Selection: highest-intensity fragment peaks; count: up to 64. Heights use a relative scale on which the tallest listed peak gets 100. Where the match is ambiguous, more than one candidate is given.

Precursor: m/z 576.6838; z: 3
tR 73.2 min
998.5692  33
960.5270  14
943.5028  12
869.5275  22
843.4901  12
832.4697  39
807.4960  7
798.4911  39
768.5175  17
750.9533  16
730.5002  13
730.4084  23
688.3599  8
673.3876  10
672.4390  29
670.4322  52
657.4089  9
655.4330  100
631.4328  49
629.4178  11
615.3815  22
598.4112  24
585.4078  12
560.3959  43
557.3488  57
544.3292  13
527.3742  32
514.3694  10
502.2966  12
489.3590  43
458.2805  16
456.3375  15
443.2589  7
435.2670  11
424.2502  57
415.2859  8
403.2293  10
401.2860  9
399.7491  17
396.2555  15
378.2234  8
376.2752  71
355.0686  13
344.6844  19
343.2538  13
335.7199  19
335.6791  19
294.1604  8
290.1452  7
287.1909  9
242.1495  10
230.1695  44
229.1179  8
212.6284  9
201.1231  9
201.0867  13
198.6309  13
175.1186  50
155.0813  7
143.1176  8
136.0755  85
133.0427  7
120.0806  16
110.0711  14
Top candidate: (+229.16)-LLAAGLQC(+57.02)SALLLR
Est. probability: 0.99
Alternative assignments: n/a
PTMs: a TMT 6/10/11-plex tag on the N-terminus and carbamidomethylation on C8
Theoretical neutral mass: 1727.0331 Da
Mass error: -2.0 ppm
Intensity explained: 31%
Backbone bonds with an ion: 12 of 13
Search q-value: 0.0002
Observed mass: 1727.030 Da
Order not fixed by the main ion series: none
Fragment assignments:
ion	m/z
immonium C(cam)	133.0427
y1+	175.1186
tag ion	230.1695
int AGL	242.1495
b1+	343.2538
y3+	401.2860
b2+	456.3375
y4+	514.3694
b3+	527.3742
y5+	585.4078
b4+	598.4112
b5+	655.4330
y6+	672.4390
b6+	768.5175
y7+	832.4697
y8-NH3+	943.5028
y8+	960.5270
Likely interfering peptide: (+229.16)-IDVLQAEVAALK(+229.16) [z=3] - y1+ 376.2752, b2+ 458.2805, y2+ 489.3590, b3+ 557.3488, y3+ 560.3959, y4+ 631.4328, b4+ 670.4322, y5+ 730.5002, b5+ 798.4911, b6+ 869.5275, b7+ 998.5692

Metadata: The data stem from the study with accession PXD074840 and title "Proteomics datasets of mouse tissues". Source organism: Mus musculus. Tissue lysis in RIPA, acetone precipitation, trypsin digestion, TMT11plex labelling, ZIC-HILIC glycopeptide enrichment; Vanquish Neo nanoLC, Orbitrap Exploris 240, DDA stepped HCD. Experimental condition: strain: C57BL/6N; sex: male and female mixed in TMT set. Protease for the digest: trypsin. Acquisition details: instrument Orbitrap Exploris 240, fragmentation HCD.